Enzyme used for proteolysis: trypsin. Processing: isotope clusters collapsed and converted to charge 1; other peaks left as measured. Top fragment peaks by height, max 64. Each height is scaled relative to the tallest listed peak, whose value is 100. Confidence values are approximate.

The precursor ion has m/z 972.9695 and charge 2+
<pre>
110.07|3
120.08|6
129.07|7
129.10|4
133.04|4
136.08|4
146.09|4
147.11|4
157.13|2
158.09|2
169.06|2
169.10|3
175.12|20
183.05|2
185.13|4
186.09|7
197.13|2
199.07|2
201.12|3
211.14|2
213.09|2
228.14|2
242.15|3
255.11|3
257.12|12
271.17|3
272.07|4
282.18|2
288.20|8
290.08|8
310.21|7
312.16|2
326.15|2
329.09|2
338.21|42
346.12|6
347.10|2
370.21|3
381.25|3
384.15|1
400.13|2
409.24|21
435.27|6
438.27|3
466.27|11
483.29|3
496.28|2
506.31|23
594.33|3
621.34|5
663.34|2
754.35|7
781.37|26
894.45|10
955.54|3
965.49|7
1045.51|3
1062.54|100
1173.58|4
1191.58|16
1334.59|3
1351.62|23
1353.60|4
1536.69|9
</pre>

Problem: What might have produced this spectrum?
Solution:
- [Gln->pyro-Glu]-QLLAGQC[Carbamidomethyl]EPAIC[Carbamidomethyl]DAFLR [99%]

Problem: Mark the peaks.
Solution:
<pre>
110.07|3 [n/a]
120.08|6 [immonium F]
129.07|7 [AG internal]
129.10|4 [n/a]
133.04|4 [immonium C(cam)]
136.08|4 [n/a]
146.09|4 [n/a]
147.11|4 [n/a]
157.13|2 [LA-CO internal]
158.09|2 [y1-NH3+]
169.06|2 [n/a]
169.10|3 [PA internal]
175.12|20 [y1+]
183.05|2 [n/a]
185.13|4 [LA internal]
186.09|7 [GQ internal]
197.13|2 [a2+]
199.07|2 [n/a]
201.12|3 [n/a]
211.14|2 [n/a]
213.09|2 [n/a]
228.14|2 [n/a]
242.15|3 [LAG internal]
255.11|3 [n/a]
257.12|12 [AGQ internal]
271.17|3 [y2-NH3+]
272.07|4 [C[Carbamidomethyl]E-H2O internal]
282.18|2 [PAI internal]
288.20|8 [y2+]
290.08|8 [C[Carbamidomethyl]E internal]
310.21|7 [a3+]
312.16|2 [n/a]
326.15|2 [n/a]
329.09|2 [n/a]
338.21|42 [b3+]
346.12|6 [GQC[Carbamidomethyl] internal]
347.10|2 [C[Carbamidomethyl]DA internal]
370.21|3 [LAGQ internal]
381.25|3 [a4+]
384.15|1 [n/a]
400.13|2 [n/a]
409.24|21 [b4+]
435.27|6 [y3+]
438.27|3 [a5+]
466.27|11 [b5+]
483.29|3 [n/a]
496.28|2 [n/a]
506.31|23 [y4+]
594.33|3 [b6+]
621.34|5 [y5+]
663.34|2 [n/a]
754.35|7 [b7+]
781.37|26 [y6+]
894.45|10 [y7+]
955.54|3 [n/a]
965.49|7 [y8+]
1045.51|3 [y9-NH3+]
1062.54|100 [y9+]
1173.58|4 [y10-H2O+]
1191.58|16 [y10+]
1334.59|3 [y11-NH3+]
1351.62|23 [y11+]
1353.60|4 [n/a]
1536.69|9 [y13+]
</pre>

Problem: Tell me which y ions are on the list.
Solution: y1, y2, y3, y4, y5, y6, y7, y8, y9, y10, y11 and y13.

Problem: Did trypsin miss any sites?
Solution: No.

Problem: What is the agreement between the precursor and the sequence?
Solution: The theoretical m/z is 972.9690, which gives an error of +0.6 ppm.